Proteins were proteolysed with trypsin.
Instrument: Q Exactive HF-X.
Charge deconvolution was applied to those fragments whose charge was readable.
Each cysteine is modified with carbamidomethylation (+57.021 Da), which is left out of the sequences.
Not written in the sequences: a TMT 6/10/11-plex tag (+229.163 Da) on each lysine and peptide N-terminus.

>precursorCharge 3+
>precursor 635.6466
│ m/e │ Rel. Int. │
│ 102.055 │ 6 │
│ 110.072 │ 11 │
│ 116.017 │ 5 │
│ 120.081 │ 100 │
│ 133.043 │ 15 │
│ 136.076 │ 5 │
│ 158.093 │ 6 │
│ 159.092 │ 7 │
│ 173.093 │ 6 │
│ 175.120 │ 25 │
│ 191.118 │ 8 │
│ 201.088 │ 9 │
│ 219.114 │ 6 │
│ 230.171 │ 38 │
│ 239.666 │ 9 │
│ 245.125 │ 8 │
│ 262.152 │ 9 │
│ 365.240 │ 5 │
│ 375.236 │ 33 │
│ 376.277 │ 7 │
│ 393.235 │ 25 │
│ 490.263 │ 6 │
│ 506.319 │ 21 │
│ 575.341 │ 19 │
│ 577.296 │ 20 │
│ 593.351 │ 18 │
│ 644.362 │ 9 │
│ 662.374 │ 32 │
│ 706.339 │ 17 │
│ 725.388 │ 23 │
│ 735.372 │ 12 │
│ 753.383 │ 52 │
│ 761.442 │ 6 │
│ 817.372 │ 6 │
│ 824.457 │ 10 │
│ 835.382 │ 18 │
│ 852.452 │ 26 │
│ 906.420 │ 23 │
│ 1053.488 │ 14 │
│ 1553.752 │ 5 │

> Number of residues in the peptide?
Residue count: 14.

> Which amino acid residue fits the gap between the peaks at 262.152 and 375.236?
Here the gap is 113.084, a match for leucine or isoleucine (L/I) with its residue mass of 113.084.

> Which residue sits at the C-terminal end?
Arginine, written R.

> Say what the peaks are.
- y1+, 175.120
- y2+, 262.152
- y3+, 375.236
- y4+, 490.263
- y5+, 577.296
- y6+, 706.339
- y7+, 835.382
- y8+, 906.420
- y9+, 1053.488
- b1+, 393.235
- b2+, 506.319
- b3+, 593.351
- b4+, 753.383
- b5+, 852.452
- y1-NH3+, 158.093
- y2-NH3+, 245.125
- y7-H2O+, 817.372
- b3-H2O+, 575.341
- b4-H2O+, 735.372
- a1+, 365.240
- a4+, 725.388
- a5+, 824.457
- int. AE-CO, 173.093
- int. FA-CO, 191.118
- int. AE, 201.088
- int. FA, 219.114
- imm. E, 102.055
- imm. F, 120.081
- imm. C(cam), 133.043
- imm. Y, 136.076
- whole tag, 230.171

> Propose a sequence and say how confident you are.
YISCVFAEESDLSR (99%)

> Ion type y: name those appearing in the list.
y1, y2, y3, y4, y5, y6, y7, y8 and y9.

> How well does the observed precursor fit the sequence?
We calculate m/z 635.6469, so the error is -0.5 ppm.

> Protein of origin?
General transcription factor 3C polypeptide 1 (GTF3C1, Q12789), residues 428 to 441.

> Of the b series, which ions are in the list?
b1, b2, b3, b4 and b5.